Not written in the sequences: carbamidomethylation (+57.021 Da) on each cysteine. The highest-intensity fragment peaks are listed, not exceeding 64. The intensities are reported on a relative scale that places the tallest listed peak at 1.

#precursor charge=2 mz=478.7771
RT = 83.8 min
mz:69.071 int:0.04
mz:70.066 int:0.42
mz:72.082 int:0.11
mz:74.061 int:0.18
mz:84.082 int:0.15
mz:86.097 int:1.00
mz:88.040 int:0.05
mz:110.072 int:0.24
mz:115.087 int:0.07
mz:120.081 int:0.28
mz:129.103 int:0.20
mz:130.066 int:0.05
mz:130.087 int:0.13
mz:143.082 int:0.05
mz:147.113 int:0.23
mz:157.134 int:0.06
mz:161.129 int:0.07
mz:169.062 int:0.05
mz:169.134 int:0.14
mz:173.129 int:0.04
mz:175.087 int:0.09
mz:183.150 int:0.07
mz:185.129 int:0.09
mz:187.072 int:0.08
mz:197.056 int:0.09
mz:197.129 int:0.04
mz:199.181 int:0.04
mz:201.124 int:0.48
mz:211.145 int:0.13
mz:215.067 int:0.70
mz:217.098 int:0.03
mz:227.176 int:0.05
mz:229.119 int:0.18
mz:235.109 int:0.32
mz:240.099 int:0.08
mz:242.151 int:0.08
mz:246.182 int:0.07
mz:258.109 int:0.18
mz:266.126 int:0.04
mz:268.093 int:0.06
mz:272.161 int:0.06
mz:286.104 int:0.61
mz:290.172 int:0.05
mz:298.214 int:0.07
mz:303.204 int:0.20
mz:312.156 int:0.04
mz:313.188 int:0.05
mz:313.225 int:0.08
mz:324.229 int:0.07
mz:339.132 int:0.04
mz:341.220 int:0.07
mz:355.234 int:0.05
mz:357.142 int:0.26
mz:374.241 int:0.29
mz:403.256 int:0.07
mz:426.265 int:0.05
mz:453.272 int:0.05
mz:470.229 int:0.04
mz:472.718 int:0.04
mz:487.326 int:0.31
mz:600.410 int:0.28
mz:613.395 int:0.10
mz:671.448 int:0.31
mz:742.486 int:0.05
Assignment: [+27.9949]-DAAAILAGVK
ID confidence: 80%
Other contenders: none
Fragment matches:
mz:69.071 int:0.04 <n/a>
mz:70.066 int:0.42 <n/a>
mz:72.082 int:0.11 <imm(V)>
mz:74.061 int:0.18 <n/a>
mz:84.082 int:0.15 <imm(K-NH3)>
mz:86.097 int:1.00 <imm(L/I)>
mz:88.040 int:0.05 <imm(D)>
mz:110.072 int:0.24 <n/a>
mz:115.087 int:0.07 <internal-AA-CO>
mz:120.081 int:0.28 <n/a>
mz:129.103 int:0.20 <y1-H2O>
mz:130.066 int:0.05 <n/a>
mz:130.087 int:0.13 <y1-NH3>
mz:143.082 int:0.05 <internal-AA>
mz:147.113 int:0.23 <y1>
mz:157.134 int:0.06 <internal-AI-CO>
mz:161.129 int:0.07 <n/a>
mz:169.062 int:0.05 <n/a>
mz:169.134 int:0.14 <n/a>
mz:173.129 int:0.04 <n/a>
mz:175.087 int:0.09 <n/a>
mz:183.150 int:0.07 <n/a>
mz:185.129 int:0.09 <internal-AI>
mz:187.072 int:0.08 <a2>
mz:197.056 int:0.09 <b2-H2O>
mz:197.129 int:0.04 <n/a>
mz:199.181 int:0.04 <internal-IL-CO>
mz:201.124 int:0.48 <n/a>
mz:211.145 int:0.13 <n/a>
mz:215.067 int:0.70 <b2>
mz:217.098 int:0.03 <n/a>
mz:227.176 int:0.05 <internal-IL>
mz:229.119 int:0.18 <n/a>
mz:235.109 int:0.32 <n/a>
mz:240.099 int:0.08 <n/a>
mz:242.151 int:0.08 <internal-LAG>
mz:246.182 int:0.07 <y2>
mz:258.109 int:0.18 <a3>
mz:266.126 int:0.04 <n/a>
mz:268.093 int:0.06 <b3-H2O>
mz:272.161 int:0.06 <n/a>
mz:286.104 int:0.61 <b3>
mz:290.172 int:0.05 <n/a>
mz:298.214 int:0.07 <internal-AIL>
mz:303.204 int:0.20 <y3>
mz:312.156 int:0.04 <n/a>
mz:313.188 int:0.05 <n/a>
mz:313.225 int:0.08 <n/a>
mz:324.229 int:0.07 <n/a>
mz:339.132 int:0.04 <b4-H2O>
mz:341.220 int:0.07 <internal-LAGV>
mz:355.234 int:0.05 <internal-ILAG>
mz:357.142 int:0.26 <b4>
mz:374.241 int:0.29 <y4>
mz:403.256 int:0.07 <n/a>
mz:426.265 int:0.05 <n/a>
mz:453.272 int:0.05 <n/a>
mz:470.229 int:0.04 <b5>
mz:472.718 int:0.04 <n/a>
mz:487.326 int:0.31 <y5>
mz:600.410 int:0.28 <y6>
mz:613.395 int:0.10 <n/a>
mz:671.448 int:0.31 <y7>
mz:742.486 int:0.05 <y8>

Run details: Organisms in this study: Candidatus Kuenenia stuttgartensis and Candidatus Brocadia sapporoensis. The sample: material: enrichment culture biomass. Digestion protease: trypsin. Recorded with HCD fragmentation (instrument: Q Exactive).